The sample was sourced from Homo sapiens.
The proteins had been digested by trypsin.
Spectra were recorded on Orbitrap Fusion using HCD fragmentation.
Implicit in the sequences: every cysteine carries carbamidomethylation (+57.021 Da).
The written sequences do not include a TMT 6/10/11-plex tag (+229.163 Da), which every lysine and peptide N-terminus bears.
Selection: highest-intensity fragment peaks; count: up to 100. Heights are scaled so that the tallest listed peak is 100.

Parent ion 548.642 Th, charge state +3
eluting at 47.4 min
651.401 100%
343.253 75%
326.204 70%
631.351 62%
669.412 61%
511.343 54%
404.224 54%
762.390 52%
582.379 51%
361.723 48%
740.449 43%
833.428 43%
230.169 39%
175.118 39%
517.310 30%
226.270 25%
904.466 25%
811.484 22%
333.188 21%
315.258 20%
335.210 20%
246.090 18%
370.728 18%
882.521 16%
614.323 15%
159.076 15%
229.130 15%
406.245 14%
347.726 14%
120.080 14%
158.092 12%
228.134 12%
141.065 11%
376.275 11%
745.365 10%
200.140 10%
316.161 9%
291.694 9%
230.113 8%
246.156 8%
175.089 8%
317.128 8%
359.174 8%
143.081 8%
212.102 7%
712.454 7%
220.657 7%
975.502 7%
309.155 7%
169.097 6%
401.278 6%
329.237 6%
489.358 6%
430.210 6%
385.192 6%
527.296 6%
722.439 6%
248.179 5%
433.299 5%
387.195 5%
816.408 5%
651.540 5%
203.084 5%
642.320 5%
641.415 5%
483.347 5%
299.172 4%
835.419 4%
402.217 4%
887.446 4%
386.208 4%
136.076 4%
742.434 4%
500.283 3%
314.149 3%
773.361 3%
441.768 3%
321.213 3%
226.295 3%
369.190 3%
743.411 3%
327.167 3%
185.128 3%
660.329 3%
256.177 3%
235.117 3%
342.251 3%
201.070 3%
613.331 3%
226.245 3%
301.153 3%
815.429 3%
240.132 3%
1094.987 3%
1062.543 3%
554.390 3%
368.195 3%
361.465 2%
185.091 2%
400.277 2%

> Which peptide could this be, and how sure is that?
IPAASAAAMNLASAR
Posterior probability: 99%

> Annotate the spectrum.
141.065  int(AS-H2O)
143.081  int(AA)
158.092  y1-NH3
159.076  int(AS)
169.097  int(PA)
175.089  int(AM-CO)
175.118  y1
185.128  int(LA)
200.140  int(NL-CO)
203.084  int(AM)
212.102  int(AAS-H2O)
228.134  int(NL)
229.130  y2-NH3
230.113  int(AAS)
230.169  intact tag
240.132  int(PAA)
246.090  int(MN)
246.156  y2
299.172  int(NLA)
315.258  a1
316.161  y3-NH3
317.128  int(AMN)
327.167  int(PAAS)
333.188  y3
343.253  b1
359.174  int(MNL)
387.195  y4-NH3
404.224  y4
430.210  int(AMNL)
483.347  a3
500.283  y5-NH3
511.343  b3
517.310  y5
582.379  b4
614.323  y6-NH3
631.351  y6
641.415  a5
651.401  b5-H2O
669.412  b5
712.454  a6
722.439  b6-H2O
740.449  b6
745.365  y7-NH3
762.390  y7
811.484  b7
816.408  y8-NH3
833.428  y8
882.521  b8
887.446  y9-NH3
904.466  y9
975.502  y10
1062.543  y11